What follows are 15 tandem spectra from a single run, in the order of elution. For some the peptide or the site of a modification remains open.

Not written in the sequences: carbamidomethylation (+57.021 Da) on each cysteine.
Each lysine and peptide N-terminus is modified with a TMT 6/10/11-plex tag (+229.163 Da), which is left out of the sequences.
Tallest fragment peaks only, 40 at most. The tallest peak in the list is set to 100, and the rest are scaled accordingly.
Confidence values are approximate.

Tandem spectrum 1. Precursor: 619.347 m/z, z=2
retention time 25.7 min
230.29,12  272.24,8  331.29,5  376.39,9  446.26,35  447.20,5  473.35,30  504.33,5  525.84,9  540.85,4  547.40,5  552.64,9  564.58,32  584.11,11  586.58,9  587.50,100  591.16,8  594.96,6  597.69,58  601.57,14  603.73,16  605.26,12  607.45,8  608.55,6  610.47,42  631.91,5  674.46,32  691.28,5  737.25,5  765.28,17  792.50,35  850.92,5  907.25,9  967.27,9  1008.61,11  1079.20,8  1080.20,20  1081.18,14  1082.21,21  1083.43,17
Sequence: FNISTDRR
Chance of being right: 80%
Matched peaks: 331.29 = y2, 446.26 = y3, 447.20 = y3 isotope, 473.35 = b2-H2O, 547.40 = y4, 587.50 = b3-NH3, 610.47 = parent-H2O++, 674.46 = b4-NH3, 691.28 = b4, 792.50 = b5, 907.25 = b6

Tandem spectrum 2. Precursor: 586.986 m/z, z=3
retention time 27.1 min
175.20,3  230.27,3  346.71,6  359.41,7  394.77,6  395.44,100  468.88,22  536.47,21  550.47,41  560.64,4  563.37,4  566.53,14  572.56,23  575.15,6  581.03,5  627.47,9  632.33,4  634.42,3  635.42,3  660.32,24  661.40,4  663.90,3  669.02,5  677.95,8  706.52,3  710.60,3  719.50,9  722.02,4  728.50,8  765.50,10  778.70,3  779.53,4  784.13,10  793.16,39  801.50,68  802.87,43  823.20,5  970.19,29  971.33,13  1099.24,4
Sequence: SKDFYPGTTER
Chance of being right: 99%
Modified residues: only the fixed ones; Elemental formula: C73[13C]8H125N17[15N]2O24; Share of listed intensity explained: 57%
Matched peaks: 395.44 = b3++, 468.88 = b4++, 550.47 = b5++, 581.03 = parent-H2O+++, 627.47 = b7++, 660.32 = y6, 661.40 = y6 isotope, 677.95 = b8++, 719.50 = b9-H2O++, 722.02 = y10++, 728.50 = b9++, 784.13 = b10-H2O++ or b10-NH3++, 793.16 = b10++, 823.20 = y7, 970.19 = y8, 971.33 = y8 isotope

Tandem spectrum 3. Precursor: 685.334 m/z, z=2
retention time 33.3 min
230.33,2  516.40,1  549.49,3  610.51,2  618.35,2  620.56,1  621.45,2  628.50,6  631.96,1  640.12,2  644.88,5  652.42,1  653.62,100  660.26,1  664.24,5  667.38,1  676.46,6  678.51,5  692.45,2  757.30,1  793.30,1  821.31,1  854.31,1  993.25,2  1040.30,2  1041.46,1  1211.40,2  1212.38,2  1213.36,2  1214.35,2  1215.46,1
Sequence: M[+15.9949]AEDELFNR
Chance of being right: 90%
Modified residues: oxidation on M1; Elemental formula: C55[13C]4H93N14[15N]O20S; Share of listed intensity explained: 11%
Matched peaks: 664.24 = a4, 676.46 = parent-H2O++, 678.51 = y5, 692.45 = b4

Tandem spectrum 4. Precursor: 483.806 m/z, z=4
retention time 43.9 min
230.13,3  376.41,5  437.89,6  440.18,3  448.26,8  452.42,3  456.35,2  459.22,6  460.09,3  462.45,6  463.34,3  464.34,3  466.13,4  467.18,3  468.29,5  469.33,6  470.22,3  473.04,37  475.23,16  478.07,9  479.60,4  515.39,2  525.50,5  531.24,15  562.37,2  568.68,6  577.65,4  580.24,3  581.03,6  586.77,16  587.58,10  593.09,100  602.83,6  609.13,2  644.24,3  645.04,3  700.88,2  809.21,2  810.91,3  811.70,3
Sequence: EKGTWVQLKR
Chance of being right: 90%
Modified residues: only the fixed ones; Elemental formula: C80[13C]12H153N20[15N]3O21; Share of listed intensity explained: 11%
Matched peaks: 515.39 = y2-NH3, 531.24 = b5++, 586.77 = b9+++, 700.88 = b8++

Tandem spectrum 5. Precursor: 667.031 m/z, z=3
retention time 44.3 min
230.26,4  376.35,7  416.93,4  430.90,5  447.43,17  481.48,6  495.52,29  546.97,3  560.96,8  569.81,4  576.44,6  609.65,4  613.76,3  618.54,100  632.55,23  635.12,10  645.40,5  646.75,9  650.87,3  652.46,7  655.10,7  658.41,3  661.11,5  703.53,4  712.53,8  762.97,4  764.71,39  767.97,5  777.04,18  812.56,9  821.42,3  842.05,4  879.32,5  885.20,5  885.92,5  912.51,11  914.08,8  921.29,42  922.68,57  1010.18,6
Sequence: SKWEMDTSEAK
Chance of being right: 99%
Modified residues: only the fixed ones; Elemental formula: C79[13C]12H146N17[15N]3O27S; Share of listed intensity explained: 50%
Matched peaks: 376.35 = y1, 430.90 = b3++, 447.43 = y2, 495.52 = b4++, 560.96 = b5++, 576.44 = y3, 618.54 = b6++, 645.40 = y4-H2O, 712.53 = b8++, 764.71 = y5, 777.04 = b9++, 812.56 = b10++, 842.05 = y10++

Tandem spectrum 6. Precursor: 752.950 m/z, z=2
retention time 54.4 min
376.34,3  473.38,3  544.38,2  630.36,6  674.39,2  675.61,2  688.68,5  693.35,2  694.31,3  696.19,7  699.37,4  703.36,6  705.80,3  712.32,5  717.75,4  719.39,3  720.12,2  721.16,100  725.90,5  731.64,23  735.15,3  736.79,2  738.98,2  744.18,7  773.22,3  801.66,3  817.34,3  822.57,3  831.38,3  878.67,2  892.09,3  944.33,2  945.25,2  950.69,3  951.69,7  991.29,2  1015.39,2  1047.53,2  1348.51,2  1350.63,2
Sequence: M[+15.9949]LALGNQVGK
Chance of being right: 90%
Modified residues: oxidation on M1; Elemental formula: C60[13C]8H119N15[15N]2O18S; Share of listed intensity explained: 15%
Matched peaks: 376.34 = y1, 674.39 = b4, 731.64 = b5, 744.18 = parent-H2O++, 831.38 = y6

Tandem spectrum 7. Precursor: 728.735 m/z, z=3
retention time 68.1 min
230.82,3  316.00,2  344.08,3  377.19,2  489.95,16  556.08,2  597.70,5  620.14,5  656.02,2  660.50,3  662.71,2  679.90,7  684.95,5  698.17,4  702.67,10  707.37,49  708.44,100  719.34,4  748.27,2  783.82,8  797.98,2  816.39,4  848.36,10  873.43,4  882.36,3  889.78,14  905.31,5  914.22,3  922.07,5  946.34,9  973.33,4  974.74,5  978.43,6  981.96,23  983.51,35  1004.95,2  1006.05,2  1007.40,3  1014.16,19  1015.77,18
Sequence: LM[+15.9949]EEIMSEKENK
Chance of being right: 85%
Modified residues: oxidation on M2; Elemental formula: C85[13C]12H165N18[15N]3O30S2; Share of listed intensity explained: 6%
Matched peaks: 662.71 = y7++, 748.27 = b4, 783.82 = y9++ or b9++, 848.36 = y10++ or b10++

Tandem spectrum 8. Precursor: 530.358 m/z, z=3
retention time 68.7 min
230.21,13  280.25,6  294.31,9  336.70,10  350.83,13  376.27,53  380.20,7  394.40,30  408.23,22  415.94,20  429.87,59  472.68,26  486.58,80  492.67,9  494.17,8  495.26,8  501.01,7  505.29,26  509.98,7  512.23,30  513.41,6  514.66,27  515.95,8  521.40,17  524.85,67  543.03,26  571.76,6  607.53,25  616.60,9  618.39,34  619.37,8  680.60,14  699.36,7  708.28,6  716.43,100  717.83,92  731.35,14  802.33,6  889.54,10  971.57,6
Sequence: KISAIIEK
Chance of being right: 99%
Modified residues: only the fixed ones; Elemental formula: C65[13C]12H136N13[15N]3O18; Share of listed intensity explained: 42%
Matched peaks: 294.31 = b1++, 350.83 = b2++, 376.27 = y1, 394.40 = b3++, 429.87 = b4++, 486.58 = b5++, 505.29 = y2, 543.03 = b6++, 607.53 = b7++, 618.39 = y3, 619.37 = y3 isotope, 731.35 = y4, 889.54 = y6, 971.57 = b5

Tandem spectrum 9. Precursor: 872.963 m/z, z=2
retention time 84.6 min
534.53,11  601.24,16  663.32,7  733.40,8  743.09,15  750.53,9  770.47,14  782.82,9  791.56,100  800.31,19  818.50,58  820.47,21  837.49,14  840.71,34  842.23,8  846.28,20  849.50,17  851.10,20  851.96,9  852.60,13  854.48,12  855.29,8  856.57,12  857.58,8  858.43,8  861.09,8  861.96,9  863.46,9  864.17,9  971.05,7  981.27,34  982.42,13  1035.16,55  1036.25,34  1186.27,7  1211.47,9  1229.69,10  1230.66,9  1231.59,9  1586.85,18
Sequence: ESLSSYWESAK
Chance of being right: 90%
Modified residues: only the fixed ones; Elemental formula: C73[13C]8H123N15[15N]2O25; Share of listed intensity explained: 9%
Matched peaks: 534.53 = y3, 663.32 = y4, 733.40 = b5, 849.50 = y5, 864.17 = parent-H2O++, 1211.47 = b8

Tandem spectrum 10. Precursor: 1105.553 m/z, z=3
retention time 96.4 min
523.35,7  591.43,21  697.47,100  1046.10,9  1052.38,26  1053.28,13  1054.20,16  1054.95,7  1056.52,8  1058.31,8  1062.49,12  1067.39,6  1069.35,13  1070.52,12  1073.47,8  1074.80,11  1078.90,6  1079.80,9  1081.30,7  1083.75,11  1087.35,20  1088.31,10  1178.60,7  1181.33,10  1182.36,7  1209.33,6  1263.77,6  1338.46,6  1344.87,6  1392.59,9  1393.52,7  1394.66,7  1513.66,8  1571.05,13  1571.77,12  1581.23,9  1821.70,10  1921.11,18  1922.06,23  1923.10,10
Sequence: SQSEYKPDTPQSGLEYSGIQELEDR
Chance of being right: 90%
Modified residues: only the fixed ones; Elemental formula: C137[13C]8H226N34[15N]2O52; Share of listed intensity explained: 43%
Matched peaks: 523.35 = y9++, 591.43 = b6++, 697.47 = b8++, 1046.10 = y9, 1058.31 = y19-H2O++, 1067.39 = y19++, 1178.60 = b17++, 1181.33 = b6, 1182.36 = b6 isotope, 1209.33 = y10, 1263.77 = b19++, 1338.46 = y11, 1392.59 = b21++ or y22++, 1513.66 = b23++, 1571.05 = b24++

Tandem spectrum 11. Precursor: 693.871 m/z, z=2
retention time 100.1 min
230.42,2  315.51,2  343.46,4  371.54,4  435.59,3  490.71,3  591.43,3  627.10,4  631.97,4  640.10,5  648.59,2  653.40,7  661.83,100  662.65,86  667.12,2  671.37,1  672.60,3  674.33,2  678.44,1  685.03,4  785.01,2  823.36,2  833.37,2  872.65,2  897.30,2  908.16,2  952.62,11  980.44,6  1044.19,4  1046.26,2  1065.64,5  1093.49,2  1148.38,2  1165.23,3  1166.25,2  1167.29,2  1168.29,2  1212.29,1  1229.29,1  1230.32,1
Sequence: LFTTMELM[+15.9949]R
Chance of being right: 90%
Modified residues: oxidation on M8; Elemental formula: C58[13C]4H104N13[15N]O17S2; Share of listed intensity explained: 10%
Matched peaks: 343.46 = b1, 591.43 = b3, 685.03 = parent-H2O++, 823.36 = b5, 897.30 = y7, 952.62 = b6, 1065.64 = b7

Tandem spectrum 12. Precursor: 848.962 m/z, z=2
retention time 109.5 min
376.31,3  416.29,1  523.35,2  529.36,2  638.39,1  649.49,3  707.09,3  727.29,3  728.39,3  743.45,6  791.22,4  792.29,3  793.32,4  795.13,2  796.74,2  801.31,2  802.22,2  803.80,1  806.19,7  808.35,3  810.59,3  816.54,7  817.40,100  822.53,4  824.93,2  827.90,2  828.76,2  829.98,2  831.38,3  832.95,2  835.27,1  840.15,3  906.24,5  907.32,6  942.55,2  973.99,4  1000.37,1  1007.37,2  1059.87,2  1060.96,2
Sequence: WLM[+15.9949]DGTVLCK
Chance of being right: 90%
Modified residues: oxidation on M3; Elemental formula: C70[13C]8H127N15[15N]2O20S2; Share of listed intensity explained: 5%
Matched peaks: 376.31 = y1, 649.49 = y3, 791.22 = b4

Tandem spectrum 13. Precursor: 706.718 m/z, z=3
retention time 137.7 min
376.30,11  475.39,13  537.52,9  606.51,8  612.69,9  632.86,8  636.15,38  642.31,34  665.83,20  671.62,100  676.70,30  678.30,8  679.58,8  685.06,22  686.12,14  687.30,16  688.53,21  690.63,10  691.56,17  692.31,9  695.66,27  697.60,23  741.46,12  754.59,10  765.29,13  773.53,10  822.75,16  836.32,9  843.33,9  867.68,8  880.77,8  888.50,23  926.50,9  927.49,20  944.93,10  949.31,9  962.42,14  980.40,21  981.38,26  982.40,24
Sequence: LMVNPFAYEEYRK
Chance of being right: 90%
Modified residues: only the fixed ones; Elemental formula: C93[13C]8H154N20[15N]2O25S; Share of listed intensity explained: 9%
Matched peaks: 376.30 = y1, 687.30 = b4, 773.53 = y10++, 888.50 = y12++

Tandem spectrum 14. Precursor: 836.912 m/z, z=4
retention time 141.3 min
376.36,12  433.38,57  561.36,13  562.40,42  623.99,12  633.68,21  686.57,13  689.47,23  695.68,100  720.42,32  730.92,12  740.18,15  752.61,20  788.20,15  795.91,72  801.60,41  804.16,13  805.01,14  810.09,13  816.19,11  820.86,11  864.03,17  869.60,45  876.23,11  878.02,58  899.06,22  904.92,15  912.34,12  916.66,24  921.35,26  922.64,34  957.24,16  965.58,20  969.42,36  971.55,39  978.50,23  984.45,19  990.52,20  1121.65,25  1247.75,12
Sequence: LWTSASDQQMTEFSNPSPSTSISAEGK
Chance of being right: 90%
Modified residues: only the fixed ones; Elemental formula: C138[13C]8H228N34[15N]2O51S; Share of listed intensity explained: 59%
Matched peaks: 376.36 = y1, 433.38 = y2, 562.40 = y3, 623.99 = b9++, 689.47 = a4 or b10++, 695.68 = y12++, 720.42 = y5, 752.61 = y13++, 795.91 = y14++, 869.60 = y15++, 878.02 = b13++, 921.35 = b14++, 969.42 = b15-H2O++, 978.50 = b15++, 984.45 = y17++, 990.52 = b7, 1247.75 = b21-H2O++

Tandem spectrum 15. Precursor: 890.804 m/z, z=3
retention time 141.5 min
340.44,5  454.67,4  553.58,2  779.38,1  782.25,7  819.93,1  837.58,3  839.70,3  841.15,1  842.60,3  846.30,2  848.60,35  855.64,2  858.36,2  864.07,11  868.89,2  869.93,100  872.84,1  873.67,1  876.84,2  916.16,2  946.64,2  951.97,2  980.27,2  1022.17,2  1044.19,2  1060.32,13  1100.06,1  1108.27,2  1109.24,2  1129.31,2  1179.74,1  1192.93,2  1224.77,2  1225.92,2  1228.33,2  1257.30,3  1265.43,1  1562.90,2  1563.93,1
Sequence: DM[+15.9949]M[+15.9949]ELVQPSISGVDLDKFR
Chance of being right: 90%
Modified residues: oxidation on M2 and oxidation on M3; Elemental formula: C110[13C]8H194N26[15N]2O37S2; Share of listed intensity explained: 7%
Matched peaks: 340.44 = y3++, 782.25 = y12++, 980.27 = b6, 1562.90 = y12, 1563.93 = y12 isotope

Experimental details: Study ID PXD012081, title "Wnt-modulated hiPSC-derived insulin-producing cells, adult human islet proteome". Organism: Homo sapiens. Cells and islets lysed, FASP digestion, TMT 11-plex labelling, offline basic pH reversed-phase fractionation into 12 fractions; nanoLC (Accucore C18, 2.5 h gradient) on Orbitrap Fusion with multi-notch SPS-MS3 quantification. Conditions of this sample: run type: fraction series; material: hiPSC-derived pancreatic endocrine cells and adult pancreatic islets (mixed in TMT pool); extract: basic pH reversed-phase peptide fraction. Enzyme used for proteolysis: trypsin. Instrument: Orbitrap Fusion (fragmentation by CID). The fragment scans are low resolution (about ±0.5 m/z).